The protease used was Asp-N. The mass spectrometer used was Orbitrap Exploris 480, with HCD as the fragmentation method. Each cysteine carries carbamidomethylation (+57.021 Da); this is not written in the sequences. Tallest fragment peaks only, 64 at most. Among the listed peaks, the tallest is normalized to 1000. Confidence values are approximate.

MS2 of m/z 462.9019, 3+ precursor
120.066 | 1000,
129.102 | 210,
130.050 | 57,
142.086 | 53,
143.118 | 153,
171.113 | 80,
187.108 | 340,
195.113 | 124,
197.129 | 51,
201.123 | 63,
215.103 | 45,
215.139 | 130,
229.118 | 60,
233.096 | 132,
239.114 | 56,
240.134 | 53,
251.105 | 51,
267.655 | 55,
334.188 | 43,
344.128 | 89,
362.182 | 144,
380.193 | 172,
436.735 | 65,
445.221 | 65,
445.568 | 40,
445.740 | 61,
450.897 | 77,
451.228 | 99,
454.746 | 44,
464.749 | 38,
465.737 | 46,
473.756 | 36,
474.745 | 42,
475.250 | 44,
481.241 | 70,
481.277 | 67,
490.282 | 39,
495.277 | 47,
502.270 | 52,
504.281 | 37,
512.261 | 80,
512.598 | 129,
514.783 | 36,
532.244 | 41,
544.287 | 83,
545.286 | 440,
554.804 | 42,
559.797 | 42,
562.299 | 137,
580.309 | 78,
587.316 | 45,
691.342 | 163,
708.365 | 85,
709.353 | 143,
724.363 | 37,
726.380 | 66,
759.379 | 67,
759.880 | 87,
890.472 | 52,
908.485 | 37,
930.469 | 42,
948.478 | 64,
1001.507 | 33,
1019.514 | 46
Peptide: ELHTVEKAVEMT 0.99
Theoretical neutral mass: 1385.6861 Da
Error: -1.6 ppm
Share of listed intensity explained: 49%
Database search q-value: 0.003
Precursor neutral mass: 1385.684 Da
Stretches of unproven order: E1-H3, K7-A8
Fragment matches:
120.066,y1
380.193,b3
691.342,b6-H2O
143.118,int(AV-CO)
362.182,b3-H2O
709.353,b6
562.299,b5-H2O
233.096,y2-H2O
215.139,a2
171.113,int(AV)
580.309,b5
481.241,b4
445.221,y8-NH3^2
201.123,int(TV)
445.740,b8-H2O^2
229.118,int(VE)
239.114,int(HT)
890.472,b8-H2O
251.105,y2
495.277,b9-H2O^2
454.746,b8^2
559.797,b10-H2O^2
532.244,y5-H2O
908.485,b8
504.281,b9^2